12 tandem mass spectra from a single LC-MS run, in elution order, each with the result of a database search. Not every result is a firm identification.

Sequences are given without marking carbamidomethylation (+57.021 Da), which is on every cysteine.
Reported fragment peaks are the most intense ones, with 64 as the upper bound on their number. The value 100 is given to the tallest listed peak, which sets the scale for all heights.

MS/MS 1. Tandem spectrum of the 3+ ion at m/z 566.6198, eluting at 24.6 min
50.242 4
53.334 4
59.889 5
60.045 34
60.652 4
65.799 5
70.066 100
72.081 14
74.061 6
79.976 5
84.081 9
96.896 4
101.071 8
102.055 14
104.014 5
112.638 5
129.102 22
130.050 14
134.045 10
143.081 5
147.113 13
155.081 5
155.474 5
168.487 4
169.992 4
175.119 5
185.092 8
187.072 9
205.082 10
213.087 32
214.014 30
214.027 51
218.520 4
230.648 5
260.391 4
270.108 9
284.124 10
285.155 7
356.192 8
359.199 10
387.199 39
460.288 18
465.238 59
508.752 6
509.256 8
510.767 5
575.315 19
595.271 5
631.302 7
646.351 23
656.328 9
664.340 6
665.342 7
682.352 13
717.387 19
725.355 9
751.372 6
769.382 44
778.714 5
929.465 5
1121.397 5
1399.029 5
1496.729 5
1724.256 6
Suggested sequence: (ac)-STRPPTSPDAADANKK
P(correct): 99%
Monoisotopic mass: 1696.8380 Da; Bond coverage: 9 of 15; From protein: 2,3-bisphosphoglycerate-independent phosphoglycerate mutase (CNAG_06900, J9VL33); Location: 2-17; Species: Cryptococcus neoformans
Peak labels: 70.066 (P immonium) | 465.238 (y9++) | 769.382 (b7) | 387.199 (b3) | 60.045 (S immonium) | 213.087 (b2-H2O) | 646.351 (y6) | 129.102 (y1-H2O) | 717.387 (y7) | 575.315 (y5) | 460.288 (y4) | 130.050 (b1) | 102.055 (a1) | 147.113 (y1) | 682.352 (b6) | 284.124 (internal PDA) | 359.199 (y7++) | 656.328 (y13++) | 84.081 (K-NH3 immonium) | 187.072 (internal DA) | 185.092 (internal SP) | 751.372 (b7-H2O) | 74.061 (y1++) | 664.340 (b6-H2O) | 508.752 (y10++) | 595.271 (internal PPTSPD) | 929.465 (y9) | 230.648 (y4++) | 143.081 (internal AA)

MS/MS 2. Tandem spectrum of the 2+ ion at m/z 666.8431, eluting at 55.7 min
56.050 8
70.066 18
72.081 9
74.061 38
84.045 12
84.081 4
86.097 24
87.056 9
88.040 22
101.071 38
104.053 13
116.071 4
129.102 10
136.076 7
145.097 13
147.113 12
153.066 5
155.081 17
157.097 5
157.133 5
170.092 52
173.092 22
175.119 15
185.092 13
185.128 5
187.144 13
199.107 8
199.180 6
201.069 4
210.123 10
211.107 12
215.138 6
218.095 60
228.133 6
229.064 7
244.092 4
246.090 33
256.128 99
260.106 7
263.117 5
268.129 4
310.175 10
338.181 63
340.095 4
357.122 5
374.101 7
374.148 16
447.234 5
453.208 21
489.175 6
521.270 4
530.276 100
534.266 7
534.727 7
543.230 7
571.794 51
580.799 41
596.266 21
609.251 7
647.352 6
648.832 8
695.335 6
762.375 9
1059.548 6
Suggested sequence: ATTPSIDLSHYK
P(correct): 99%
Monoisotopic mass: 1331.6721 Da; Bond coverage: 8 of 11; From protein: ATP synthase subunit d, mitochondrial (CNAG_07487, J9VLM0); Location: 48-59; Species: Cryptococcus neoformans
Peak labels: 530.276 (y9++) | 256.128 (b3-H2O) | 338.181 (internal LSH) | 571.794 (y10-H2O++) | 580.799 (y10++) | 74.061 (T immonium) | 86.097 (L/I immonium) | 88.040 (D immonium) | 173.092 (b2) | 453.208 (internal DLSH) | 70.066 (P immonium) | 155.081 (b2-H2O) | 185.092 (internal PS) | 145.097 (a2) | 147.113 (y1) | 310.175 (y2) | 129.102 (y1-H2O) | 762.375 (y6) | 199.107 (internal TP) | 136.076 (Y immonium) | 534.266 (y4) | 647.352 (y5) | 1059.548 (y9) | 447.234 (y3) | 157.097 (internal PS-CO) | 521.270 (y9-H2O++) | 84.081 (K-NH3 immonium)

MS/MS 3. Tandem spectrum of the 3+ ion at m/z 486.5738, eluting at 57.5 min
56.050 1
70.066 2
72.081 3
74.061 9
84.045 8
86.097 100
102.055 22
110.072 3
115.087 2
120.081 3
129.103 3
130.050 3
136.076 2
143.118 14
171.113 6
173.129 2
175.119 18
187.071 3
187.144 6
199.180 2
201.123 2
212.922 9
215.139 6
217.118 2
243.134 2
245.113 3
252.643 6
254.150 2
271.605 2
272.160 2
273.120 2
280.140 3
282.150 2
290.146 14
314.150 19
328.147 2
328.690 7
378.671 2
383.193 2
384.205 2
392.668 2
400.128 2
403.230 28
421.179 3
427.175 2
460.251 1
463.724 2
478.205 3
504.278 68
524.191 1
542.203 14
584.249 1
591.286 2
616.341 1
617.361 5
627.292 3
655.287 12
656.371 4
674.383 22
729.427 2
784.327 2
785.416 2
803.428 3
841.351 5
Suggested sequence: AAHM(ox)DLEGLTLDR
P(correct): 99%
Monoisotopic mass: 1456.6980 Da; Bond coverage: 10 of 12; From protein: Argininosuccinate synthase (CNAG_00930, J9VRF4); Location: 296-308; Species: Cryptococcus neoformans
Peak labels: 86.097 (L/I immonium) | 504.278 (y4) | 403.230 (y3) | 674.383 (y6) | 102.055 (E immonium) | 175.119 (y1) | 290.146 (y2) | 542.203 (b5) | 143.118 (internal GL-CO) | 655.287 (b6) | 74.061 (T immonium) | 84.045 (E-H2O immonium) | 328.690 (y6-H2O++) | 187.144 (internal LT-CO) | 215.139 (internal LT) | 171.113 (internal GL) | 252.643 (y4++) | 841.351 (b8) | 617.361 (y5) | 656.371 (y6-H2O) | 421.179 (b8++) | 627.292 (a6) | 110.072 (H immonium) | 280.140 (b3) | 187.071 (internal EG) | 803.428 (y7) | 478.205 (b5-CH4SO) | 784.327 (b7) | 243.134 (internal LE) | 271.605 (b5++) | 273.120 (y2-NH3) | 591.286 (b6-CH4SO) | 272.160 (internal GLT) | 427.175 (b4) | 254.150 (internal GLT-H2O) | 392.668 (b7++) | 400.128 (internal HM(ox)D) | 115.087 (a2) | 785.416 (y7-H2O) | 328.147 (b6++) | 524.191 (b5-H2O)

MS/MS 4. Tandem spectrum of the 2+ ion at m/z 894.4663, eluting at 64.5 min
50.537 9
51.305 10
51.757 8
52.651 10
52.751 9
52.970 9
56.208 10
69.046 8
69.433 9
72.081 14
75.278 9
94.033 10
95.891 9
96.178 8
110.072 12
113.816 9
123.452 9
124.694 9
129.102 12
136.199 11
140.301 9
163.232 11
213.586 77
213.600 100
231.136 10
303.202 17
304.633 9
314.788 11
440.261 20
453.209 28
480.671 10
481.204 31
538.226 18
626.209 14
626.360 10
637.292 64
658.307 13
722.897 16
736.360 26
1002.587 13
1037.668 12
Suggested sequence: DIDHGVVSPELSVHGVK
P(correct): 99%
Monoisotopic mass: 1786.9214 Da; Bond coverage: 8 of 16; From protein: Glucose-methanol-choline oxidoreductase (CNAG_05258, J9VS38); Location: 527-543; Species: Cryptococcus neoformans
Peak labels: 637.292 (b6) | 481.204 (b4) | 453.209 (a4) | 736.360 (b7) | 440.261 (y4) | 538.226 (b5) | 303.202 (y3) | 722.897 (y14++) | 72.081 (V immonium) | 129.102 (y1-H2O) | 110.072 (H immonium) | 626.360 (y6)

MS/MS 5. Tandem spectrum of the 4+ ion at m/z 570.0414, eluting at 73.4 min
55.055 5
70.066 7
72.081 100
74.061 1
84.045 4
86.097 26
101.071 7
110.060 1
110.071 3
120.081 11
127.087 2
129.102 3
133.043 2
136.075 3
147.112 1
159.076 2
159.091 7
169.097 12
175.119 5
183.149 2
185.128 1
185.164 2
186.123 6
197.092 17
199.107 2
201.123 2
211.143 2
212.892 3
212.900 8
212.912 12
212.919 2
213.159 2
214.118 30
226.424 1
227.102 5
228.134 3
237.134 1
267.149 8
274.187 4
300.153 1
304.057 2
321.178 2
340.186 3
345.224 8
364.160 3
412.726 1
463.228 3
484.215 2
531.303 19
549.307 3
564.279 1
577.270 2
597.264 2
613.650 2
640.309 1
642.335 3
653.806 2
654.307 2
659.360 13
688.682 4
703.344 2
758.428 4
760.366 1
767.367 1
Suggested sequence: VNPEHVTDKCPEIVQWAVR
P(correct): 99%
Monoisotopic mass: 2276.1372 Da; Bond coverage: 9 of 18; From protein: Phosphotransferase (CNAG_03769, J9VNK3); Location: 359-377; Species: Cryptococcus neoformans
Peak labels: 72.081 (V immonium) | 214.118 (b2) | 86.097 (L/I immonium) | 531.303 (y4) | 197.092 (b2-NH3) | 659.360 (y5) | 345.224 (y3) | 101.071 (Q immonium) | 159.091 (W immonium) | 70.066 (P immonium) | 186.123 (a2) | 227.102 (internal PE) | 175.119 (y1) | 688.682 (y17+++) | 84.045 (E-H2O immonium) | 758.428 (y6) | 274.187 (y2) | 228.134 (internal VQ) | 364.160 (internal PEH) | 110.071 (H immonium) | 549.307 (y9++) | 642.335 (y5-NH3) | 340.186 (internal PEI) | 463.228 (internal PEHV) | 185.164 (internal IV-CO) | 213.159 (internal IV) | 199.107 (internal PE-CO) | 201.123 (internal VT) | 577.270 (b5) | 133.043 (C(cam) immonium) | 237.134 (internal HV) | 564.279 (internal PEHVT) | 760.366 (b13++) | 74.061 (T immonium)

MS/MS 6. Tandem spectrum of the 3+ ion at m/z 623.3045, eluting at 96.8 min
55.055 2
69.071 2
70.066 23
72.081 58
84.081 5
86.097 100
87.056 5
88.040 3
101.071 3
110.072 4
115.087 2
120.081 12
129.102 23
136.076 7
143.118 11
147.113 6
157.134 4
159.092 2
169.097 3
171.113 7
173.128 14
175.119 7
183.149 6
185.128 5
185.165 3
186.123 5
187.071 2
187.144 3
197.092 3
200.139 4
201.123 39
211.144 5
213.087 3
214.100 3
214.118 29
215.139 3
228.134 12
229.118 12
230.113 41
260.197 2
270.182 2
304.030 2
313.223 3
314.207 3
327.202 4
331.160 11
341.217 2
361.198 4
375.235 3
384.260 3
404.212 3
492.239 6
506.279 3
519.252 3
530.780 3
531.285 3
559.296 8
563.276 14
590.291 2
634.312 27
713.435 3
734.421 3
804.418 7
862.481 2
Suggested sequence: VNDWHLNNAGIAAMWR
P(correct): 90%
Monoisotopic mass: 1866.8948 Da; Bond coverage: 7 of 15; From protein: 6-phosphogluconate dehydrogenase, decarboxylating (CNAG_07561, J9VI11); Location: 349-364; Species: Cryptococcus neoformans
Peak labels: 86.097 (L/I immonium) | 72.081 (V immonium) | 214.118 (b2) | 634.312 (y5) | 563.276 (y4) | 228.134 (internal LN) | 143.118 (internal GI-CO) | 175.119 (y1) | 171.113 (internal GI) | 804.418 (y7) | 492.239 (y3) | 185.128 (internal IA) | 87.056 (N immonium) | 186.123 (a2) | 110.072 (H immonium) | 157.134 (internal IA-CO) | 200.139 (internal LN-CO) | 361.198 (y2) | 88.040 (D immonium) | 197.092 (b2-NH3) | 159.092 (W immonium)

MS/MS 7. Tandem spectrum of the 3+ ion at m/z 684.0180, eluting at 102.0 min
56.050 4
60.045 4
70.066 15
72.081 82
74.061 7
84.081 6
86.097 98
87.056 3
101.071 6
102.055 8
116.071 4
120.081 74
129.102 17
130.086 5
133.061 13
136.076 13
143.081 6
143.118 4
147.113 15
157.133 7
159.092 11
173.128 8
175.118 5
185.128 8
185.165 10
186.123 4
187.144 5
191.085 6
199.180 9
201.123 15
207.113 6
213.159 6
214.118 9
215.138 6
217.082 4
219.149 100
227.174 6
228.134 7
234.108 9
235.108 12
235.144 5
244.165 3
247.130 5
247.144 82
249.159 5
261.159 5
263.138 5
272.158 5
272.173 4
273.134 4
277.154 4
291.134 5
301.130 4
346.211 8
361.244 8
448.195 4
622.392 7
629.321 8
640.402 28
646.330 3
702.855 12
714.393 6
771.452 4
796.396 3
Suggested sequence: FVVNWFGQDVERPDTLK
P(correct): 90%
Monoisotopic mass: 2049.0320 Da; Bond coverage: 6 of 16; From protein: Alpha-aminoadipate reductase (CNAG_03588, J9VYK4); Location: 684-700; Species: Cryptococcus neoformans
Peak labels: 219.149 (a2) | 86.097 (L/I immonium) | 247.144 (b2) | 72.081 (V immonium) | 120.081 (F immonium) | 129.102 (y1-H2O) | 147.113 (y1) | 70.066 (P immonium) | 702.855 (y12++) | 159.092 (W immonium) | 214.118 (internal VN) | 629.321 (y11++) | 102.055 (E immonium) | 361.244 (y3) | 346.211 (b3) | 74.061 (y1++) | 215.138 (internal TL) | 101.071 (Q immonium) | 84.081 (K-NH3 immonium) | 130.086 (y1-NH3) | 187.144 (internal TL-CO) | 273.134 (internal NW-CO) | 301.130 (internal NW) | 186.123 (internal VN-CO) | 217.082 (internal DT) | 448.195 (internal NWF) | 646.330 (b5) | 87.056 (N immonium)

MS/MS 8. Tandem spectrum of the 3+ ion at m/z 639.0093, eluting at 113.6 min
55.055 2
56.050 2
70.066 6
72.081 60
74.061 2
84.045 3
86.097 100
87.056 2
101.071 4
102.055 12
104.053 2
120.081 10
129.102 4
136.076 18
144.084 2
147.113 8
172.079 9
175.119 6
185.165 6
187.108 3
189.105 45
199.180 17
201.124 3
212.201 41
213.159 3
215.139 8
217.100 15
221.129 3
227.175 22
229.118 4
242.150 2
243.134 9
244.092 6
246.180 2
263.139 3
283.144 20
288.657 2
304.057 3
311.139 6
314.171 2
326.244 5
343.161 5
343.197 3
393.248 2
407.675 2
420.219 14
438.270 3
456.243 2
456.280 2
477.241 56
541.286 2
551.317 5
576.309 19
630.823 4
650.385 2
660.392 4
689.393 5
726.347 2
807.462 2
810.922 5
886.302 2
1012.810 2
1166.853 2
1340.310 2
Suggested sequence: AGLTIDQIDAVELVGGSTR
P(correct): 90%
Monoisotopic mass: 1914.0058 Da; Bond coverage: 8 of 18; From protein: Heat shock 70kDa protein 4 (CNAG_06208, J9W2T4); Location: 328-346; Species: Cryptococcus neoformans
Peak labels: 86.097 (L/I immonium) | 72.081 (V immonium) | 477.241 (y5) | 576.309 (y6) | 420.219 (y4) | 102.055 (E immonium) | 243.134 (internal EL) | 215.139 (internal LT) | 244.092 (internal DQ) | 175.119 (y1) | 185.165 (internal LV-CO) | 689.393 (y7) | 101.071 (a2) | 229.118 (internal ID) | 201.124 (internal ID-CO) | 84.045 (E-H2O immonium) | 343.197 (b4) | 213.159 (internal LV) | 438.270 (b5-H2O) | 288.657 (y6++) | 242.150 (b3) | 456.280 (b5) | 74.061 (T immonium)

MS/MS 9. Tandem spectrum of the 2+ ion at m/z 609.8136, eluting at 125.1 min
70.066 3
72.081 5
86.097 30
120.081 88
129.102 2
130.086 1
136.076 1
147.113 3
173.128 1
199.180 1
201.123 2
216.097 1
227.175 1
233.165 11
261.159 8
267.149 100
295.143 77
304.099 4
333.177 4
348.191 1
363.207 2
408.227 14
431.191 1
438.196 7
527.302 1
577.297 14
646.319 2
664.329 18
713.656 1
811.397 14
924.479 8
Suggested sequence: FFLFSPFGEK
P(correct): 99%
Monoisotopic mass: 1217.6121 Da; Bond coverage: 6 of 9; From protein: FAS1 domain-containing protein (CNAG_02685, J9VHV3); Location: 347-356; Species: Cryptococcus neoformans
Peak labels: 267.149 (a2) | 120.081 (F immonium) | 295.143 (b2) | 86.097 (L/I immonium) | 664.329 (y6) | 577.297 (y5) | 408.227 (b3) | 811.397 (y7) | 233.165 (internal FL-CO) | 261.159 (internal FL) | 924.479 (y8) | 333.177 (y3) | 147.113 (y1) | 70.066 (P immonium) | 129.102 (y1-H2O) | 646.319 (y6-H2O) | 431.191 (internal PFGE) | 348.191 (internal LFS) | 130.086 (y1-NH3)

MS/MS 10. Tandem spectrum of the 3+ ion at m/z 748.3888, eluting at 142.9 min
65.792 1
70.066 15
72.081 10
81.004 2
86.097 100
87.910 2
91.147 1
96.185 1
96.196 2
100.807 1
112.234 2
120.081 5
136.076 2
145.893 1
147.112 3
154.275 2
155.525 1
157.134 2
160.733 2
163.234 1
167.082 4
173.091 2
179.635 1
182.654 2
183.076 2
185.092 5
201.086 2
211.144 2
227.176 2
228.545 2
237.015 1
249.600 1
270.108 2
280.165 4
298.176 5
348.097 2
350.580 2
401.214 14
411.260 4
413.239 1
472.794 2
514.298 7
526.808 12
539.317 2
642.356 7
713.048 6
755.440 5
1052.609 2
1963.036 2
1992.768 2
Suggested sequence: EASEQFSADLLPSLLQLPER
P(correct): 90%
Monoisotopic mass: 2242.1481 Da; Bond coverage: 6 of 19; From protein: Saccharopine dehydrogenase [NAD(+), L-lysine-forming] (CNAG_06849, J9VJI8); Location: 345-364; Species: Cryptococcus neoformans
Peak labels: 86.097 (L/I immonium) | 70.066 (P immonium) | 401.214 (y3) | 526.808 (y9++) | 642.356 (y5) | 514.298 (y4) | 120.081 (F immonium) | 755.440 (y6) | 185.092 (internal PS) | 298.176 (internal LPS) | 280.165 (internal LPS-H2O) | 167.082 (internal PS-H2O) | 411.260 (internal LLPS) | 1052.609 (y9) | 539.317 (internal PSLLQ) | 173.091 (a2) | 270.108 (b3-H2O) | 227.176 (internal LL) | 183.076 (b2-H2O) | 201.086 (b2) | 211.144 (internal LP) | 413.239 (internal ADLL)

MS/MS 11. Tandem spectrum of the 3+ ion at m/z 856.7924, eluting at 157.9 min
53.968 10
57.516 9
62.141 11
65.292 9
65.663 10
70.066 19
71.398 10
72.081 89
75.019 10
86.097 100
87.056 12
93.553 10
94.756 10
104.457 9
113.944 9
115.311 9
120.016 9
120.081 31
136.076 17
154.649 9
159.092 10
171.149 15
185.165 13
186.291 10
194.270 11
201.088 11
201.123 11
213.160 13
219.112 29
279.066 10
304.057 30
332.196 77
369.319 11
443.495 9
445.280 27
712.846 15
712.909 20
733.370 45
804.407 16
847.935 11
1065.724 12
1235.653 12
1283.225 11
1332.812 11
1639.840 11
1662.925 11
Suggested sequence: AFLLPYSDAALFGVVLSAPTSAETK
P(correct): 60%
Peak labels: 86.097 (L/I immonium) | 72.081 (V immonium) | 332.196 (b3) | 733.370 (y7) | 120.081 (F immonium) | 219.112 (b2) | 445.280 (b4) | 70.066 (P immonium) | 136.076 (Y immonium) | 804.407 (y8) | 185.165 (internal VL-CO) | 213.160 (internal VL) | 201.123 (internal LS) | 201.088 (internal AE)

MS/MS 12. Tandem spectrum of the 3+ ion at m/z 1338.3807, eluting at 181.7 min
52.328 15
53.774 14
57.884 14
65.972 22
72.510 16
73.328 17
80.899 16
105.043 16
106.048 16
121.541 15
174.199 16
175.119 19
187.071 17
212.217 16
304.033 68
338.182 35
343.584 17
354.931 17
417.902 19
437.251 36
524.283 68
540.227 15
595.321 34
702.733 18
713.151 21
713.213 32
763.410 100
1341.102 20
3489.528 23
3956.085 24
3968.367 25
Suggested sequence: ASTNITGLAVHPDPLPALTSIYTSTLSSLSQLPAASVYR
P(correct): 60%
Peak labels: 763.410 (y7) | 524.283 (y4) | 437.251 (y3) | 338.182 (y2) | 595.321 (y5) | 175.119 (y1)

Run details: The origin of the sample is Cryptococcus neoformans VNI. The study asks how combined iron and copper exposure changes the cytoplasmic proteome of two clinical isolates of Cryptococcus neoformans var. grubii VNI with high and low pathogenicity. Each isolate was grown in minimal medium with or without 50 µM iron plus 500 µM copper, in four biological replicates, and the conditions were compared by label-free quantitative proteomics. The sample: strain: clinical isolate 2807 (VNI); material: cytoplasmic protein extract of yeast cells; medium: minimal medium. Protease: trypsin. The instrument was Q Exactive HF.